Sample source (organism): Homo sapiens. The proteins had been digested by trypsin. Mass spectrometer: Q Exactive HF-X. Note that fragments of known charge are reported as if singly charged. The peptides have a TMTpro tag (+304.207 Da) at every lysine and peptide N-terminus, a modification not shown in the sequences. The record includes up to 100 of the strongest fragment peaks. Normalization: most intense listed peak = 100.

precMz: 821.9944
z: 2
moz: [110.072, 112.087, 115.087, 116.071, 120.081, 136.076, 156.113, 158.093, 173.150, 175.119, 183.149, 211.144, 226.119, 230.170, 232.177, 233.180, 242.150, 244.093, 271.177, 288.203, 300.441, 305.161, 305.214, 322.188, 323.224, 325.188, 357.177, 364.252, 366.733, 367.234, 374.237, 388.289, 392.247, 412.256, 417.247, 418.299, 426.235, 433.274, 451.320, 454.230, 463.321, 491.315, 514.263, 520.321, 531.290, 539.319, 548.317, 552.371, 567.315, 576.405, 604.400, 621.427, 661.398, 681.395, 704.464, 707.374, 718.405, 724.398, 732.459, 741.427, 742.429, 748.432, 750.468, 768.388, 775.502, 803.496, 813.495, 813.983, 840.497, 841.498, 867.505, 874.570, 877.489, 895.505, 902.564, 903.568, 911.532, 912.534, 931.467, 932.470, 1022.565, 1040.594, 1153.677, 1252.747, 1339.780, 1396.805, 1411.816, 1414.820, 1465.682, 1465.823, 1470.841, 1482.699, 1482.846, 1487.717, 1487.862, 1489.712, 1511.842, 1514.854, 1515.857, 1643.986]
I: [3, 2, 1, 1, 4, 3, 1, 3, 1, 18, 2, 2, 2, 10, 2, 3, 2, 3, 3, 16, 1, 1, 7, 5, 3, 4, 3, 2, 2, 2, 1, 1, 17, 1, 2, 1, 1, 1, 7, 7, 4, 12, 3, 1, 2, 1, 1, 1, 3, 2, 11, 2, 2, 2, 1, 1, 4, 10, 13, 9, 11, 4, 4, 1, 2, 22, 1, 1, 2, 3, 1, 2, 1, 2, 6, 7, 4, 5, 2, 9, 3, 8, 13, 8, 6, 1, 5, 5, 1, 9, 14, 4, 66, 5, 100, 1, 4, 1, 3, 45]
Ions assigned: 112.09 (imm(R-NH3)), 158.09 (y1-NH3), 175.12 (y1), 271.18 (y2-NH3), 288.20 (y2), 305.21 (whole tag), 325.19 (int(PLN)), 357.18 (int(LNE)), 364.25 (a1), 392.25 (b1), 412.26 (int(VLQA)), 417.25 (y3), 454.23 (int(PLNE)), 463.32 (a2), 491.32 (b2), 514.26 (y4-NH3), 531.29 (y4), 567.32 (int(PLNEL)), 576.41 (a3), 604.40 (b3), 704.46 (a4), 724.40 (y6-NH3), 732.46 (b4), 741.43 (y6), 775.50 (a5), 803.50 (b5), 840.50 (y7), 874.57 (a6), 902.56 (b6), 911.53 (y8), 1022.57 (y9-NH3)
Proposed peptide: SVLQAVPLNELR
Confidence: 0.99
Molecular formula: C67[13C]7H128N18[15N]2O21
Theoretical neutral mass: 1641.9738 Da
Matched intensity: 31%
Cleavages seen: 10 of 11
Protein match: 26S proteasome non-ATPase regulatory subunit 5 (PSMD5, Q16401)
Peptide ends: one end was not made by the enzyme
Order not fixed by the main ion series: P7-L8